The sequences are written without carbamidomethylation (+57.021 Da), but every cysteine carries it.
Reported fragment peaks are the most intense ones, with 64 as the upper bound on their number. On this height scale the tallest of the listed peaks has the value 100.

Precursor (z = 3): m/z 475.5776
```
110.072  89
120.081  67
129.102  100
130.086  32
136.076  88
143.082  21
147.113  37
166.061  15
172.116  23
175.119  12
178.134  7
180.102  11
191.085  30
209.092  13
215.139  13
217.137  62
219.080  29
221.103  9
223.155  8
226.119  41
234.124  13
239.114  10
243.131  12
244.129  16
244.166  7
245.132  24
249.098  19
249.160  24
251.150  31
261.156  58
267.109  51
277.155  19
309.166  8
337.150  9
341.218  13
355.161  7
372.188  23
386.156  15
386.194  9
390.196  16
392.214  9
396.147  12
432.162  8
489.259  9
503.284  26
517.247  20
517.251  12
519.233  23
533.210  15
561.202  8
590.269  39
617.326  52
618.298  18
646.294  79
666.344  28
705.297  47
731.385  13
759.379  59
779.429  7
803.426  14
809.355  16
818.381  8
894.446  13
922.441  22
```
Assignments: 147.113 (y1 +K), 261.156 (y2 +N), 390.196 (y3 +E), 503.284 (y4 +L), 666.344 (y5 +Y), 779.429 (y6 +L), 251.150 (b2 +LH), 517.251 (b4 +EH), 646.294 (b5 +E), 759.379 (b6 +L), 922.441 (b7 +Y), 129.102 (y1-H2O), 130.086 (y1-NH3), 244.129 (y2-NH3), 372.188 (y3-H2O), 223.155 (a2), 489.259 (a4), 618.298 (a5), 731.385 (a6), 894.446 (a7), 533.210 (HEHE internal), 110.072 (imm H), 136.076 (imm Y)
Match: LHEHELYLENK
Certainty: confident
Not ruled out: none
PTMs: none
Mass error: +1.0 ppm
Bond coverage: 8 of 10
Neutral mass: 1423.711 Da

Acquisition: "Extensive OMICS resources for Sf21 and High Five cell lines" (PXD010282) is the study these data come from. Species in the dataset: Spodoptera frugiperda and Trichoplusia ni. Proteogenomic resource study building genome assemblies and gene predictions for the insect cell lines Sf21 (Spodoptera frugiperda) and High Five (Trichoplusia ni). Deep proteomes of each cell line were acquired to validate predicted genes; there is no experimental treatment. Sample details: strain: Sf21; material: cells; extract: tryptic peptides, high pH reversed-phase prefractionated; method: MaxQuant Andromeda peak list, HCD FTMS. Proteolysis: trypsin. Where isotope peaks gave a fragment's charge, it was converted to its singly charged m/z.